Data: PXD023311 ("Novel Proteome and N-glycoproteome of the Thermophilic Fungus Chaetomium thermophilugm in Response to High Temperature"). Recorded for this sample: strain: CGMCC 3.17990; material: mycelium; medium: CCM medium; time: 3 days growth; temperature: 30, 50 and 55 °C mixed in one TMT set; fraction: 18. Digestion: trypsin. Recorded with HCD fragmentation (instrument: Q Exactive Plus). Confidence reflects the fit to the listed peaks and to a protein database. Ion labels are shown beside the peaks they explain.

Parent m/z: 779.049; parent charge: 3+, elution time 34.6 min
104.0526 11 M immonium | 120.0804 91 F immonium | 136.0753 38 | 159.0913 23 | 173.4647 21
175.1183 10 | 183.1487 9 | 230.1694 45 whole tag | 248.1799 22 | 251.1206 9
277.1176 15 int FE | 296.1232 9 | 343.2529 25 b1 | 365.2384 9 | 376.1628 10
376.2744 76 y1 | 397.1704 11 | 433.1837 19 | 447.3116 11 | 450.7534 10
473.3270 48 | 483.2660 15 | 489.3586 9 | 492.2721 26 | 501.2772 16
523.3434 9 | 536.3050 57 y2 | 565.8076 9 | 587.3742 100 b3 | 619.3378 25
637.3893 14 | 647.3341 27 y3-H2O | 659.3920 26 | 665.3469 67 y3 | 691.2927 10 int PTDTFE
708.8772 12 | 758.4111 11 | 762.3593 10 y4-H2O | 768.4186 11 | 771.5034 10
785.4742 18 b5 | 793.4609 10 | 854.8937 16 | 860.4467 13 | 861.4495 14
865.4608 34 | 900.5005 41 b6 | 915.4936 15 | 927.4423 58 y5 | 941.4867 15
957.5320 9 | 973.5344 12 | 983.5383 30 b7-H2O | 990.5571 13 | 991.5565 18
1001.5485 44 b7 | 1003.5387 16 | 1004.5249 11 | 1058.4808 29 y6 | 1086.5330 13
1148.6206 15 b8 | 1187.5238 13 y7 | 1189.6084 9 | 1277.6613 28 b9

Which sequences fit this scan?
[TMT6plex]-LPFPTDTFEMFDEC[Carbamidomethyl]K[TMT6plex]
How sure: firm, 99%
Other possibilities: -